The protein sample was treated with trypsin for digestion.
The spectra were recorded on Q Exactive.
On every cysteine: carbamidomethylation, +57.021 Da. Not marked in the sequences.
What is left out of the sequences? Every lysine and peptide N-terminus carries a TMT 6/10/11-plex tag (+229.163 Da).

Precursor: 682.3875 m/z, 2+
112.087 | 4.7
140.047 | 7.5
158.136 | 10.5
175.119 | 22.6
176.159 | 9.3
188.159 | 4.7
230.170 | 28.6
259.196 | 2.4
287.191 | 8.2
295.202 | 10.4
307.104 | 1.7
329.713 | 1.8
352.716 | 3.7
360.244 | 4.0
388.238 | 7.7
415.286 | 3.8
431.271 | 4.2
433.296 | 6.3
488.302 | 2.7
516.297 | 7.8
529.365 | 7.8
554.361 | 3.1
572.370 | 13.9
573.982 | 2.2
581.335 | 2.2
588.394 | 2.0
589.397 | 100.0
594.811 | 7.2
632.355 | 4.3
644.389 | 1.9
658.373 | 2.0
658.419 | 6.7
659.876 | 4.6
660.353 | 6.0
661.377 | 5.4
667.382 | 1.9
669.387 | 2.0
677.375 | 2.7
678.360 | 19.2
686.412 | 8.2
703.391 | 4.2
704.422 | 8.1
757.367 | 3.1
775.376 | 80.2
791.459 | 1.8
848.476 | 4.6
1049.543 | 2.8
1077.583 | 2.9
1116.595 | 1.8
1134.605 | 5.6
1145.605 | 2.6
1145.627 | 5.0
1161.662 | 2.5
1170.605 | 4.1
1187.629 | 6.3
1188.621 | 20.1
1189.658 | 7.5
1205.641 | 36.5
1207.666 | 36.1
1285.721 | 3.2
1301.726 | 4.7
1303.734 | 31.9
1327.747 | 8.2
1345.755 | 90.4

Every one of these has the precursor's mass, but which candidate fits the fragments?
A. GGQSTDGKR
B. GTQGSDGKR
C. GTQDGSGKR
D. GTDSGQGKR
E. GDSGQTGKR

B, i.e. GTQGSDGKR. Ion types: b and y; matched: 9 for A, 13 for B, 9 for C, 7 for D and 6 for E.

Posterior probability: 99%
Peak assignments: 589.397: y3, 775.376: b6, 230.170: intact tag, 175.119: y1, 572.370: y3-NH3, 686.412: y4-H2O, 287.191: b1, 704.422: y4, 516.297: b3, 388.238: b2, 1189.658: b8, 660.353: b5, 112.087: R-NH3 immonium, 848.476: y6, 632.355: a5, 360.244: a2, 415.286: GK internal, 352.716: y4^2+, 757.367: b6-H2O, 1077.583: y8, 488.302: a3, 1161.662: a8, 259.196: a1, 791.459: y5